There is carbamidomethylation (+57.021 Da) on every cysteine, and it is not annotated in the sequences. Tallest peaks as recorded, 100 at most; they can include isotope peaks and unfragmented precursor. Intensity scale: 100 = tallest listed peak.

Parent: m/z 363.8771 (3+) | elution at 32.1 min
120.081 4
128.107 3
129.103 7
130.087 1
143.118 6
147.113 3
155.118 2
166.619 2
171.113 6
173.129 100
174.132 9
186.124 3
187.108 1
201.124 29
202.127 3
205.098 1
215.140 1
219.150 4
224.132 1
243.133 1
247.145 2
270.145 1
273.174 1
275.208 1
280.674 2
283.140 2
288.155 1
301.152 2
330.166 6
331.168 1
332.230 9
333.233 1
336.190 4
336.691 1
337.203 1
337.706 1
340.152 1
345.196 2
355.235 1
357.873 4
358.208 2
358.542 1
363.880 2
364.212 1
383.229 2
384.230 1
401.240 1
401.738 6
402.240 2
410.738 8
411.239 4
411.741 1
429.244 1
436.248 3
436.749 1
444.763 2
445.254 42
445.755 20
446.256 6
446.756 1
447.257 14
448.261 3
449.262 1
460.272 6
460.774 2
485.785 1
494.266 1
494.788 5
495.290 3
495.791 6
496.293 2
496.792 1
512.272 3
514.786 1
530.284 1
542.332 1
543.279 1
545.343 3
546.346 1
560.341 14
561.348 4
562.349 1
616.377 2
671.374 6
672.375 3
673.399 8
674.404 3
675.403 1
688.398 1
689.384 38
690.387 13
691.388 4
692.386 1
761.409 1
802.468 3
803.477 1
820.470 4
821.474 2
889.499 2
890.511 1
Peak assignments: 129.103 is y1-H2O | 130.087 is y1-NH3 | 147.113 is y1 | 166.619 is y3++ | 173.129 is a2 | 174.132 is a2 isotope | 186.124 is int. GK | 187.108 is int. VS | 201.124 is b2 | 202.127 is b2 isotope | 215.140 is int. LQ[Deamidated]-CO | 224.132 is y4++ | 243.133 is int. LQ[Deamidated] | 270.145 is b3-H2O | 275.208 is y2 | 280.674 is y5++ | 288.155 is b3 | 301.152 is int. DGK | 330.166 is int. SLQ[Deamidated] | 331.168 is int. SLQ[Deamidated] isotope | 332.230 is y3 | 333.233 is y3 isotope | 336.190 is y6-H2O++ | 336.691 is y6-H2O++ isotope | 345.196 is y6++ | 357.873 is parent-H2O+++ | 358.208 is parent-H2O+++ isotope | 358.542 is parent-H2O+++ 2nd isotope | 363.880 is parent+++ | 364.212 is parent+++ isotope | 383.229 is b4-H2O | 384.230 is b4-H2O isotope | 401.240 is b4 | 401.738 is y7++ | 402.240 is y7++ isotope | 429.244 is y4-H2O | 436.248 is y8-H2O++ | 436.749 is y8-H2O++ isotope | 445.254 is y8++ | 445.755 is y8++ isotope | 446.256 is y8++ 2nd isotope | 446.756 is y8++ 3rd isotope | 447.257 is y4 | 448.261 is y4 isotope | 449.262 is y4 2nd isotope | 485.785 is y9-H2O++ | 494.788 is y9++ | 495.290 is y9++ isotope | 512.272 is b5-H2O | 530.284 is b5 | 542.332 is y5-H2O | 560.341 is y5 | 561.348 is y5 isotope | 562.349 is y5 2nd isotope | 671.374 is y6-H2O | 672.375 is y6-H2O isotope | 689.384 is y6 | 690.387 is y6 isotope | 691.388 is y6 2nd isotope | 692.386 is y6 3rd isotope | 802.468 is y7 | 803.477 is y7 isotope | 889.499 is y8
Best hit: TVSLQ[Deamidated]IDGKK
Estimated confidence: 99%
Alternatives: none close
Modified residues: deamidation on Q5; Calculated mass: 1088.6077 Da; From protein: GTP-binding protein Di-Ras2 (DIRAS2, Q96HU8); Protein positions: 173-182; Species: Homo sapiens; Residues the ladder does not order: none

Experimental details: The specimen is from Homo sapiens. Enzyme used for proteolysis: trypsin. The spectra were recorded with HCD fragmentation.